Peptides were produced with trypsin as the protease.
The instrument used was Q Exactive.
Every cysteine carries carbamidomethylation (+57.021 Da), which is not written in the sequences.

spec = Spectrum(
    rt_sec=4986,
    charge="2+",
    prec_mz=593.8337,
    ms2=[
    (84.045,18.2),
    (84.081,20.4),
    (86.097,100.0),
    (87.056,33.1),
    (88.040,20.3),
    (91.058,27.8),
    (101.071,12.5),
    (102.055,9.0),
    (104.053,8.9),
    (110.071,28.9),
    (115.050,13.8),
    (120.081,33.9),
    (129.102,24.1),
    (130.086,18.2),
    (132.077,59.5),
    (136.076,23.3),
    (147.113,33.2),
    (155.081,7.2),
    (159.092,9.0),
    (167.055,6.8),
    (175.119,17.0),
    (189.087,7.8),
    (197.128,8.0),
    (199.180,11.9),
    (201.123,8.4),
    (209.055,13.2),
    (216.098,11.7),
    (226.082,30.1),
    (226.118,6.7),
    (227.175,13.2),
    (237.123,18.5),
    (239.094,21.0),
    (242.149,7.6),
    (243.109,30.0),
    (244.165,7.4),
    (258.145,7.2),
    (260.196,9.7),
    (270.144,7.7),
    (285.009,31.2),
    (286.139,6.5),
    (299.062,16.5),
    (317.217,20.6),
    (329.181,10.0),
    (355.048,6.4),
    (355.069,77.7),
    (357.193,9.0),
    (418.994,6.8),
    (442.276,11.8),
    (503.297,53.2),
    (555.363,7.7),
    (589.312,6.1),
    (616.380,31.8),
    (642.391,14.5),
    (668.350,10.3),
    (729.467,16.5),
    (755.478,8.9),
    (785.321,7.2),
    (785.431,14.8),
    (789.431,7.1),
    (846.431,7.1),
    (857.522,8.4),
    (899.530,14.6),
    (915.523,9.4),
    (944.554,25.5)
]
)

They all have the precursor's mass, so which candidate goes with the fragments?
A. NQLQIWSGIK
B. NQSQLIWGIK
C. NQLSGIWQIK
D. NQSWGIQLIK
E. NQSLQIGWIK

Answer: B, NQSQLIWGIK. How many b and y ions match? 5 for A, 9 for B, 4 for C, 5 for D and 7 for E.

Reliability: 99%
Peak assignments: 147.113 = y1 +K, 260.196 = y2 +I, 317.217 = y3 +G, 503.297 = y4 +W, 616.380 = y5 +I, 729.467 = y6 +L, 857.522 = y7 +Q, 944.554 = y8 +S, 243.109 = b2 +NQ, 129.102 = y1-H2O, 130.086 = y1-NH3, 226.082 = b2-NH3, 87.056 = a1, 329.181 = internal SQL, 357.193 = internal IWG, 84.045 = immonium Q-NH3, 84.081 = immonium K-NH3, 86.097 = immonium L/I, 101.071 = immonium Q, 159.092 = immonium W